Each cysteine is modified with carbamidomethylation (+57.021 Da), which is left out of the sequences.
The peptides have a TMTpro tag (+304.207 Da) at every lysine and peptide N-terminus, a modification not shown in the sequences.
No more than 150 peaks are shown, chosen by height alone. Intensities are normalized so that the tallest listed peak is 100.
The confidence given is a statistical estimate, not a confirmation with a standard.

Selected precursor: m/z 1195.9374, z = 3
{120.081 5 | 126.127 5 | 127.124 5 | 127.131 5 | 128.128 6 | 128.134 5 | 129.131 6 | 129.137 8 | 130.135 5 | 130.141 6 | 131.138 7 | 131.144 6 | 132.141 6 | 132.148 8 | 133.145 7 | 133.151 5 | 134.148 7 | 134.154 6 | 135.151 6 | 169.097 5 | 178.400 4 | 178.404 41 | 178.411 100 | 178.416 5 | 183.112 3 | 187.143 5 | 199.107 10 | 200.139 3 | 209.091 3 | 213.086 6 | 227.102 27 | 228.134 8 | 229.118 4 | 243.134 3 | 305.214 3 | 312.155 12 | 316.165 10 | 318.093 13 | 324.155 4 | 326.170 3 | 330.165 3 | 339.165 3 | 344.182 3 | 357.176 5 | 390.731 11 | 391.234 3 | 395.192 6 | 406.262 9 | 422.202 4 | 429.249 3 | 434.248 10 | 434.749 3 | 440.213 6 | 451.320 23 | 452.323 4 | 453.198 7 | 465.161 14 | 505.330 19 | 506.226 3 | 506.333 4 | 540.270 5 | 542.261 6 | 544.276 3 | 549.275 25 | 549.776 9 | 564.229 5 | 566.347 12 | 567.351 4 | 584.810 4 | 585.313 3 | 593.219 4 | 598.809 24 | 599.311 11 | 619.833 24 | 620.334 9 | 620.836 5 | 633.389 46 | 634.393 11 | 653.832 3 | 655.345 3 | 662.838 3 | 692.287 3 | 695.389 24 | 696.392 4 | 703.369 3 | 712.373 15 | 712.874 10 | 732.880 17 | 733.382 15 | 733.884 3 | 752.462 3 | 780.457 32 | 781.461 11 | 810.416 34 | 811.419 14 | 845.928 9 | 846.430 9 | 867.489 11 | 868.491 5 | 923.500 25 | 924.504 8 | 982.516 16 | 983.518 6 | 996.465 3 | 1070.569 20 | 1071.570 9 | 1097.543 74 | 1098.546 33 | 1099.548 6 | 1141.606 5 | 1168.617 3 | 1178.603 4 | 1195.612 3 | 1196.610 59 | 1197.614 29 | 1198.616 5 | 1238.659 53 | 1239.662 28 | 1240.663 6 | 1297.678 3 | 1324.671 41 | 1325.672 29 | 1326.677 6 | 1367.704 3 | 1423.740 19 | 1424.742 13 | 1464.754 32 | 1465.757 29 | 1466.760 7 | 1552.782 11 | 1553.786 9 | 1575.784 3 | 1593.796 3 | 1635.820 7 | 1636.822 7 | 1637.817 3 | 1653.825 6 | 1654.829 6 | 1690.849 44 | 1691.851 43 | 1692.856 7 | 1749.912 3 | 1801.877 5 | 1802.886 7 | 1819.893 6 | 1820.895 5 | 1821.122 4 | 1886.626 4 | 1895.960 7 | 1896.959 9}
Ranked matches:
#1 TVQFSDDVQVETIEPEPEPAFIDEDK | 99%
Modifications: only the fixed ones | Calculated mass: 3584.7907 Da | Precursor mass error: -0.1 ppm | Bond coverage: 24 of 25 | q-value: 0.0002 | Protein match: Signal transducing adapter molecule 1 (STAM, Q92783) | Residues: 281-306 | Organism: Homo sapiens
Matched peaks:
imm(F): 120.081
reporter: 126.127
reporter: 127.124
reporter: 127.131
reporter: 128.128
reporter: 128.134
reporter: 129.131
reporter: 129.137
reporter: 130.135
reporter: 130.141
reporter: 131.138
reporter: 131.144
reporter: 132.141
reporter: 132.148
reporter: 133.145
reporter: 133.151
reporter: 134.148
reporter: 134.154
reporter: 135.151
internal-PA: 169.097
internal-EP-28: 199.107
internal-VQ-28: 200.139
internal-EP-18: 209.091
internal-EP: 227.102
internal-VQ: 228.134
internal-VE: 229.118
internal-IE: 243.134
tag ion: 305.214
internal-VET-18: 312.155
internal-PAF: 316.165
internal-SDD: 318.093
internal-PEP: 324.155
internal-ETI-18: 326.170
internal-VET: 330.165
internal-QVE-18: 339.165
internal-ETI: 344.182
internal-QVE: 357.176
internal-PEPA: 395.192
b1: 406.262
internal-PAFI: 429.249
y1: 451.320
y1 13C: 452.323
internal-EPEP: 453.198
internal-FSDD: 465.161
b2: 505.330
b2 13C: 506.333
internal-PEPAF: 542.261
internal-PAFID: 544.276
y2: 566.347
y2 13C: 567.351
y8(2+): 619.833
y8(2+) 13C: 620.334
y8(2+) 13C2: 620.836
b3: 633.389
b3 13C: 634.393
internal-PEPAFI: 655.345
y3: 695.389
y3 13C: 696.392
y10(2+): 732.880
y10(2+) 13C: 733.382
y10(2+) 13C2: 733.884
a4: 752.462
b4: 780.457
b4 13C: 781.461
y4: 810.416
y4 13C: 811.419
y12(2+): 845.928
y12(2+) 13C: 846.430
b5: 867.489
b5 13C: 868.491
y5: 923.500
y5 13C: 924.504
b6: 982.516
b6 13C: 983.518
y6: 1070.569
y6 13C: 1071.570
b7: 1097.543
b7 13C: 1098.546
b7 13C2: 1099.548
y7: 1141.606
b8-18: 1178.603
y8: 1238.659
y8 13C: 1239.662
y8 13C2: 1240.663
b9: 1324.671
b9 13C: 1325.672
b9 13C2: 1326.677
y9: 1367.704
b10: 1423.740
b10 13C: 1424.742
y10: 1464.754
y10 13C: 1465.757
y10 13C2: 1466.760
b11: 1552.782
b11 13C: 1553.786
y11-18: 1575.784
y11: 1593.796
b12-18: 1635.820
b12-18 13C: 1636.822
b12-18 13C2: 1637.817
b12: 1653.825
b12 13C: 1654.829
y12: 1690.849
y12 13C: 1691.851
y12 13C2: 1692.856
y13-18: 1801.877
y13-18 13C: 1802.886
y13: 1819.893
y13 13C: 1820.895
b14: 1895.960
b14 13C: 1896.959

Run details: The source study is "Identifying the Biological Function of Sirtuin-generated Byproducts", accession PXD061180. The sample analysed here came from Homo sapiens. The study asks whether O-acetyl-ADP-ribose, a byproduct of sirtuin deacetylation, and related metabolites bind proteins. HCT116 cell lysates were treated with water or each metabolite, heated over a temperature gradient, and the soluble proteome was quantified in one TMTpro multiplex using a proteome integral solubility (PISA) assay. The runs are basic reversed-phase fractions of that single multiplex. Conditions of this sample: strain: HCT116; material: cell lysate; extract: soluble fraction after 48-58 °C heat gradient; multiplexed treatments: water control, O-acetyl-ADP-ribose, ADP-ribose, nicotinamide, NAD, AMP (1 mM each). Protein digestion was performed with trypsin. MS2 spectra: HCD, acquired on Orbitrap Fusion Lumos.